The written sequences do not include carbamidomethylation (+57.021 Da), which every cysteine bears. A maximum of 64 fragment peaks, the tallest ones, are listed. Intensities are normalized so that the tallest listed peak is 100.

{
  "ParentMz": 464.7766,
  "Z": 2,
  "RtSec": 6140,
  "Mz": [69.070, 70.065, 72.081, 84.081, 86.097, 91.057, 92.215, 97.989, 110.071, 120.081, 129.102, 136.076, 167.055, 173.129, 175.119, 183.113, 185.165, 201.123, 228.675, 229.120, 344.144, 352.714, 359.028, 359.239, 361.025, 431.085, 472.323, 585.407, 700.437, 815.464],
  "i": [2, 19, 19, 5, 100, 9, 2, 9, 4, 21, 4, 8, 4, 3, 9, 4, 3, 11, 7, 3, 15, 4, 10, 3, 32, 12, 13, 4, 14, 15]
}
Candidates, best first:
1. IDDILALR	fairly high
2. LDDIIALR	very low
Elemental formula: C41H73N11O13 | Calculated monoisotopic mass: 927.5389 Da | Bond coverage: 6 of 7
Explained peaks for the first candidate: [(175.119, "y1+"), (359.239, "y3+"), (472.323, "y4+"), (585.407, "y5+"), (700.437, "y6+"), (815.464, "y7+"), (229.120, "b2+"), (344.144, "b3+"), (201.123, "a2+"), (86.097, "immonium L/I")]

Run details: Derived from Caenorhabditis elegans. Digestion enzyme: trypsin. Note that the data were acquired on Q Exactive HF with HCD fragmentation.